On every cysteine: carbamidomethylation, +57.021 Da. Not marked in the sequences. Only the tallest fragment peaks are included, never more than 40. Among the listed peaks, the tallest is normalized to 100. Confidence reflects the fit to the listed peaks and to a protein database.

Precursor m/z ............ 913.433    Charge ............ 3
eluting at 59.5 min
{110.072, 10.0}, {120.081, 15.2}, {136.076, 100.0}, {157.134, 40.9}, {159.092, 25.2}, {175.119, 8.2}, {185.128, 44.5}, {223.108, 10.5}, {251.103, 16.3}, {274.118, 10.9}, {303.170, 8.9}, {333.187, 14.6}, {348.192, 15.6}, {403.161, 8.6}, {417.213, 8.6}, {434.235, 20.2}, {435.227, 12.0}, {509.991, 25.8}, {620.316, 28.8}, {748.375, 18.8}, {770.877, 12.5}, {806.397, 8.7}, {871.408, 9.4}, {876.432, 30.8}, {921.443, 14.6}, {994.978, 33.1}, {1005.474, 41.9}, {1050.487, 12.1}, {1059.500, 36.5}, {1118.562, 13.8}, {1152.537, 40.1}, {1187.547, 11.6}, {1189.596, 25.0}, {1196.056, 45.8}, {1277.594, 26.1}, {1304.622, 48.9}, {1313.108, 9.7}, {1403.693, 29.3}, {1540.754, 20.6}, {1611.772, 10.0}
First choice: LAYSWEFTEAHVDAIEQQWTGTR (confidence 99%)
Modifications: none
Calculated mass: 2737.2772 Da
Intensity explained: 94%
Bond coverage: 20 of 22
Species: Homo sapiens
Measured neutral mass: 2737.277 Da
Order taken from the database: T8-E9, G21-T22
Ions assigned:
m/z 175.119: y1+
m/z 333.187: y3+
m/z 434.235: y4+
m/z 620.316: y5+
m/z 748.375: y6+
m/z 876.432: y7+
m/z 1005.474: y8+
m/z 1118.562: y9+
m/z 1189.596: y10+
m/z 1304.622: y11+
m/z 1403.693: y12+
m/z 1540.754: y13+
m/z 770.877: y13++
m/z 806.397: y14++
m/z 921.443: y16++
m/z 994.978: y17++
m/z 1059.500: y18++
m/z 1152.537: y19++
m/z 1196.056: y20++
m/z 1277.594: y21++
m/z 1313.108: y22++
m/z 185.128: b2+
m/z 348.192: b3+
m/z 435.227: b4+
m/z 1050.487: y18-H2O++
m/z 1187.547: y20-NH3++
m/z 417.213: b4-H2O+
m/z 157.134: a2+
m/z 223.108: int YS-CO
m/z 251.103: int YS
m/z 274.118: int SW
m/z 403.161: int SWE
m/z 110.072: immonium H
m/z 120.081: immonium F
m/z 136.076: immonium Y
m/z 159.092: immonium W

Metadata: Species: Homo sapiens. The protein sample was treated with trypsin for digestion. Fragment ions were generated by HCD.